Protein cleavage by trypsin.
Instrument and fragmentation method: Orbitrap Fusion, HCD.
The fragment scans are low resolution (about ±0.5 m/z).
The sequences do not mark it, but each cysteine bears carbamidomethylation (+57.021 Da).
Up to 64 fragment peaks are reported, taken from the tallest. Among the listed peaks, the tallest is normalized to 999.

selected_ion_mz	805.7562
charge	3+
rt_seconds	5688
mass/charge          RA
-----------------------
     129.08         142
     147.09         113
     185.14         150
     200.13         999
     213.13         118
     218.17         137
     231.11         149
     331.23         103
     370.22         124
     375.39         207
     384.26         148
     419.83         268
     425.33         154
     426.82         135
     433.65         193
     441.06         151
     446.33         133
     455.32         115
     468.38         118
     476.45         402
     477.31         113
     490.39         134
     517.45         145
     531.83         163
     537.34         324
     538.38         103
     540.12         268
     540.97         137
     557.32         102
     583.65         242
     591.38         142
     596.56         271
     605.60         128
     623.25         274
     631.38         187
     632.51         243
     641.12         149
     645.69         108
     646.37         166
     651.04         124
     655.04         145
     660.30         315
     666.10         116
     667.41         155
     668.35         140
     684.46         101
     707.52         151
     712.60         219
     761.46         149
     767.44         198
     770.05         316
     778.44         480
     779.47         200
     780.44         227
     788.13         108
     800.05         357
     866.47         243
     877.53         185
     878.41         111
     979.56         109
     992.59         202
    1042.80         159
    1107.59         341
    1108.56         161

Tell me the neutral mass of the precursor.
The m/z less the proton mass (1.00728), all multiplied by 3, is 2414.247 Da.

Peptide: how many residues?
The peptide has 21 residues.

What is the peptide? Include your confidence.
[Carbamyl]-RPQDKVVLTEVDDVFNADLAK
Confidence in the match: fairly high

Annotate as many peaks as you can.
y1 147.09, y2 218.17, y3 331.23, y4 446.33, y5 517.45, y6 631.38, y7 778.44, y8 877.53, y9 992.59, y10 1107.59, b1 200.13, b3 425.33, b3^2 213.13, b6 767.44, b6^2 384.26, b7 866.47, b8 979.56, b8^2 490.39, b10^2 605.60, b11^2 655.04, b12^2 712.60, b13^2 770.05, precursor-18^3 800.05, y7 M+1 779.47, y8 M+1 878.41

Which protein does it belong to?
Aconitate hydratase (acnA, A0A7Y7QSP6, Sphingomonas sanguinis), residues 388 to 408; the same sequence is also encoded elsewhere (other genes: 3).

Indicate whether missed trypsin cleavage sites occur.
The sequence shows 1: after K5.